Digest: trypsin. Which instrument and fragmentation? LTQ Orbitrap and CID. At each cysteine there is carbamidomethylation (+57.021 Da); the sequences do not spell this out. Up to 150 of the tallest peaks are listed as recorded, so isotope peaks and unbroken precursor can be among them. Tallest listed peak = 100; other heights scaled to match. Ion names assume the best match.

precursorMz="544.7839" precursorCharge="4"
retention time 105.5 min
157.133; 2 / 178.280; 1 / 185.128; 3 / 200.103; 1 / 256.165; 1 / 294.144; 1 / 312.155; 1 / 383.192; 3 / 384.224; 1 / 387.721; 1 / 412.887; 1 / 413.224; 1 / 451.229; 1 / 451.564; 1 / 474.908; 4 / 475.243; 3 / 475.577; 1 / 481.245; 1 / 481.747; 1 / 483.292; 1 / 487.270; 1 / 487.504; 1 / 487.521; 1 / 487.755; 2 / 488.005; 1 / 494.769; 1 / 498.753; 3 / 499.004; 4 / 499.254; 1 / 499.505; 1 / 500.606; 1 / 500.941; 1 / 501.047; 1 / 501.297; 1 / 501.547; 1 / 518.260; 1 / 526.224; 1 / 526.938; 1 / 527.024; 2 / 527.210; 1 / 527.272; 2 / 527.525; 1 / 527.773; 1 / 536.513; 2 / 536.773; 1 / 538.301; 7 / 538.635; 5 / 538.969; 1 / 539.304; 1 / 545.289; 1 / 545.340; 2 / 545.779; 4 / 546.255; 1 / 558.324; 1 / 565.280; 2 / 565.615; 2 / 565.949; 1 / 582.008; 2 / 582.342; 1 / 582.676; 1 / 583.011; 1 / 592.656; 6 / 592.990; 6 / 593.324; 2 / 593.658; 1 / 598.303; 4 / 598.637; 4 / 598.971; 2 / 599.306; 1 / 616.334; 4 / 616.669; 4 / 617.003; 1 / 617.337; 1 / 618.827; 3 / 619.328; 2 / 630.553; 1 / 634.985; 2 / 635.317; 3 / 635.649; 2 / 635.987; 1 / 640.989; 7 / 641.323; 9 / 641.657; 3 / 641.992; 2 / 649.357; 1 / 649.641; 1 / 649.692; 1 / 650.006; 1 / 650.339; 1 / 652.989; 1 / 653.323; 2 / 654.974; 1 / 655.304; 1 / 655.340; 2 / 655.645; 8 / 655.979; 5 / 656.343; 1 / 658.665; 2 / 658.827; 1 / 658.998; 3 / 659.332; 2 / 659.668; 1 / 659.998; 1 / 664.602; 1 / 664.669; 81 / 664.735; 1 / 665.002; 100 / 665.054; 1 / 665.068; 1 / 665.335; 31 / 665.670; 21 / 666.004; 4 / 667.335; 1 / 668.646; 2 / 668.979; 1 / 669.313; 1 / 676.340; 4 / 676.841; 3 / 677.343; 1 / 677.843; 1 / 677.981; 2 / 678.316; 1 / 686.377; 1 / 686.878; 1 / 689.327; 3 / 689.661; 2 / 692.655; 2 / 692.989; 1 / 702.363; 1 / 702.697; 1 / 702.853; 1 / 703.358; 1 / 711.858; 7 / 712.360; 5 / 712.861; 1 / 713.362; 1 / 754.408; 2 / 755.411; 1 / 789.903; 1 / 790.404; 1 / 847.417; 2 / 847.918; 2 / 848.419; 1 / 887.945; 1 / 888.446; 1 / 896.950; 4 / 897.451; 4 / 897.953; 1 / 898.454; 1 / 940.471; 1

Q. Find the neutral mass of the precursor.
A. 2175.106 Da, where the mass equals 4 times (m/z − 1.00728).

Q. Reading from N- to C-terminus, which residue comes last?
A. Lysine (K).

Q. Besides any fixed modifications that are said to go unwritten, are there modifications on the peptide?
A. None to report.

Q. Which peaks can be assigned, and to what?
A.
ion	m/z
y5++	387.721
y7++	494.769
y9++	618.827
y9+++	412.887
y10++	676.340
y10+++	451.229
y11++	711.858
y11+++	474.908
y13++	789.903
y13+++	526.938
y14++	847.417
y14+++	565.280
y15++	896.950
y15+++	598.303
y16+++	640.989
y17+++	664.669
y17++++	498.753
y18+++	702.363
y18++++	527.024
b2	185.128
b3	256.165
b4	384.224
b5	483.292
b7	655.340
b8	754.408
b10	940.471
y10-H2O++	667.335
y11-H2O++	702.853
y15-H2O++	887.945
a2	157.133
AQ internal	200.103
y9+++ 13C	413.224
y10+++ 13C	451.564
y11+++ 13C	475.243
y11+++ 13C2	475.577
y17++++ 13C	499.004
y17++++ 13C2	499.254
y17++++ 13C3	499.505
y18++++ 13C	527.272
y18++++ 13C2	527.525
y18++++ 13C3	527.773
y14+++ 13C	565.615
y14+++ 13C2	565.949
y15+++ 13C	598.637
y15+++ 13C2	598.971
y15+++ 13C3	599.306
y9++ 13C	619.328
y16+++ 13C	641.323
y16+++ 13C2	641.657
y16+++ 13C3	641.992
b7 13C	656.343
y17+++ 13C	665.002
y17+++ 13C2	665.335
y17+++ 13C3	665.670
y10++ 13C	676.841
y10++ 13C2	677.343
y10++ 13C3	677.843
y18+++ 13C	702.697
y11-H2O++ 13C	703.358
y11++ 13C	712.360
y11++ 13C2	712.861
y11++ 13C3	713.362
b8 13C	755.411
y13++ 13C	790.404
y14++ 13C	847.918
y14++ 13C2	848.419
y15-H2O++ 13C	888.446
y15++ 13C	897.451
y15++ 13C2	897.953
y15++ 13C3	898.454

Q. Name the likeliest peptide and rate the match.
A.
1. ALAQVDGVADFTVDRWERK [very high, 99%]